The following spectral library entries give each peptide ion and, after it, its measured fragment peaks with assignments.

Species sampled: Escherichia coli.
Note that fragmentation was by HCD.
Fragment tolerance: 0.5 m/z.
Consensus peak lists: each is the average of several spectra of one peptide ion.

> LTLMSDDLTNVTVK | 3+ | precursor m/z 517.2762
214.2 8
215.2 30 b2
216.2 14
217.2 28
219.1 12
229.1 7 y2-NH3
245.1 9
246.2 21 y2
250.2 7
287.0 8
297.2 10
310.2 50 b3-H2O
311.1 10
315.3 8
318.2 11
328.2 14 b3
329.3 8
347.3 37 y3
367.3 13
382.2 8
383.2 9
387.8 7 y7++
396.1 10
397.2 11
398.2 13
416.1 9
431.2 13
446.3 24 y4
447.2 8 y4 13C
449.2 19
450.2 6
459.3 12 b4
497.3 9
498.5 7
500.3 11
502.4 10
528.3 10 b5-H2O
543.3 9
560.4 57 y5
561.4 24 y5 13C
562.3 20
617.4 13
627.4 7
643.5 10
644.5 7
645.4 9
661.4 100 y6
662.4 39 y6 13C
663.4 9
718.4 17
719.4 10
758.2 6
759.4 6
774.5 6 y7
777.4 14
817.5 10
871.5 13 b8-H2O or y8-H2O
889.5 7
1004.6 6 y9
1073.5 20
1074.6 11
1091.6 11 y10
1092.6 17
1204.6 10
Match probability: 99%

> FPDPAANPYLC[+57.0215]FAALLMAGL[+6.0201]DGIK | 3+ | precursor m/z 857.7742
256.2 17
323.3 21
379.2 15
405.4 12
438.3 23
450.2 13
473.3 26
487.4 28 b9++
488.3 18
527.4 12
534.7 12
543.9 43
545.2 12
551.3 12 y5
552.3 16
569.7 12
578.5 70
598.5 12
599.3 12 b6
608.4 55 y6
609.5 17 y6 13C
623.9 62
651.9 51
652.6 24
679.5 56 y7
680.4 19 y7 13C
697.6 42 b12++
698.5 17
713.4 42 b7
714.3 33
733.0 70 b13++
734.1 25
743.1 15
754.8 16
768.4 35 b14++
779.7 12
809.4 17
810.5 100 y8
811.6 38 y8 13C
816.0 16 b15-H2O++
825.3 13 b15++
828.6 13
866.7 17
923.6 83 y9
924.6 36 y9 13C
973.4 32 b9
974.4 21 b9 13C
1006.4 12
1036.7 31 y10
1037.6 19 y10 13C
1042.8 18
1086.6 46 b10
1087.5 36 b10 13C
1088.6 19
1107.8 36 y11
1108.7 18 y11 13C
1155.6 35
1156.6 36 b22++
1157.6 15
1178.7 21 y12
1179.7 15 y12 13C
1246.5 59 b11
1247.5 31 b11 13C
1248.6 16
Match probability: 99%

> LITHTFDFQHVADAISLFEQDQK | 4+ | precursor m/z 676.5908
201.2 6
227.1 6 b2
249.2 7
258.2 12 y2-NH3
275.2 8 y2
277.2 7
355.2 8
372.3 7 y3-H2O
390.2 10 y3
397.9 9 y6++
465.3 6 b4
501.3 12 y4-NH3
518.4 19 y4
519.3 6 y4 13C
566.3 8 b5
584.1 6
599.8 11 b16+++
607.0 9
621.0 26 b10++
621.9 15
629.5 7 y5-H2O
630.4 7
641.6 6
647.4 45 y5 or y11++
648.3 13
650.6 18
656.4 8
668.4 6
670.7 36 b11++
686.3 6
706.0 13 b12++
763.6 86 b13++
764.4 32
770.8 9
777.4 20 y6-NH3
778.4 9 y6-NH3 13C
785.1 15
786.2 6
790.0 13 b14-H2O++
790.8 7
794.4 70 y6
795.4 23 y6 13C
796.4 7
799.1 100 b14++
799.9 28
800.6 6
828.5 8 b7
841.9 7
849.2 8
855.4 7 b15++
856.2 12
881.1 9
885.7 6
890.2 63 b16-H2O++
891.1 25
899.1 14 b16++
900.0 8
907.5 10 y7
908.5 7 y7 13C
994.5 16 y8
995.5 16
1103.5 15 b9
1104.6 11 b9 13C
1240.7 6 b10
Match probability: 99%